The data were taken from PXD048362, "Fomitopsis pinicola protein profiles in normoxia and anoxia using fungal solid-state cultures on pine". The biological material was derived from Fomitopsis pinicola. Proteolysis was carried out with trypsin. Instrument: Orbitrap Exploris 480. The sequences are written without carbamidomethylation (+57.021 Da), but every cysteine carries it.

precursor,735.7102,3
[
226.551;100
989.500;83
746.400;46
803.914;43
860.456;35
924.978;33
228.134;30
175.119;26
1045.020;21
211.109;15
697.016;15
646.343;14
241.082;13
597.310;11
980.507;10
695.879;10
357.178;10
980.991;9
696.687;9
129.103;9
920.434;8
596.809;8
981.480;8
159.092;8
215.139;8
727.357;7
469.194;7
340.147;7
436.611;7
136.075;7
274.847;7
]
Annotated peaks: y1 at 175.119, y11(2+) at 596.809, y12(2+) at 646.343, y13(2+) at 695.879, y14(2+) at 746.400, y15(2+) at 803.914, y16(2+) at 860.456, y17(2+) at 924.978, y18(2+) at 989.500, b2 at 228.134, b3 at 357.178, y18-17(2+) at 980.991, y19-17(2+) at 1045.020, b2-17 at 211.109, b4-17 at 469.194, y11(2+) 13C at 597.310
Best hit: VQEEIDTVVGSGRLPTFSDR
Confidence: strong, 90%
Modifications: none
Elemental formula: C94H153N27O34
Bond coverage: 9 of 19
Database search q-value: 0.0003
Precursor neutral mass: 2204.109 Da